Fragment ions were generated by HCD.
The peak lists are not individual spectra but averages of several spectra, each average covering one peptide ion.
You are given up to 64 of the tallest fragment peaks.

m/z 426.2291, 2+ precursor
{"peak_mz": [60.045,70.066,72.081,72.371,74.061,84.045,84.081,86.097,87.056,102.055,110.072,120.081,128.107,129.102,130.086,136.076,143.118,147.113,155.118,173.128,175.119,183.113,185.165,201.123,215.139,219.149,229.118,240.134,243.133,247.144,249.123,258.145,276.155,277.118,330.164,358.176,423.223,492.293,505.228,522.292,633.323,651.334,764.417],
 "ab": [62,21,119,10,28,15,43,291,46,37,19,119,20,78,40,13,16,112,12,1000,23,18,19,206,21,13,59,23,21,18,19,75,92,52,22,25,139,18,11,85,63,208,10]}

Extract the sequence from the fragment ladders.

The precursor is at m/z 426.2291, its charge is 2+, and its neutral mass is 850.444 Da.

Beginning at water plus a proton (19.018), read the y ions from the C-terminus:
y1 147.113: +128.095 = K
y2 276.155: +129.042 = E
y3 423.223: +147.068 = F
y4 522.292: +99.069 = V
y5 651.334: +129.042 = E
y6 764.417: +113.083 = L/I
Subtract the last y ion from the whole peptide (MH+): 87.03 = S

Here is the b series, read from the N-terminus and starting from a proton (1.007):
b2 201.123: +200.116 = a gap (could be L/I + S, or T + V, in either order)
b3 330.164: +129.041 = E

Record: peptide SLEVFEK, matched; mass 850.444 Da, calculated. The steps do not tell L from I, so the letters chosen there are not shown by the ladders.

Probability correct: 99%
Fragment matches: [(60.045, "a1"), (72.081, "imm V"), (84.045, "imm E-H2O"), (84.081, "imm K-NH3"), (86.097, "imm L/I"), (102.055, "imm E"), (120.081, "imm F"), (129.102, "y1-H2O"), (130.086, "y1-NH3"), (147.113, "y1"), (173.128, "a2"), (183.113, "b2-H2O"), (201.123, "b2"), (215.139, "int(LE-CO)"), (219.149, "int(VF-CO)"), (229.118, "int(EV)"), (243.133, "int(LE)"), (247.144, "int(VF)"), (249.123, "int(FE-CO)"), (258.145, "y2-H2O"), (276.155, "y2"), (277.118, "int(FE)"), (330.164, "b3"), (423.223, "y3"), (505.228, "int(EVFE)"), (522.292, "y4"), (633.323, "y5-H2O"), (651.334, "y5"), (764.417, "y6")]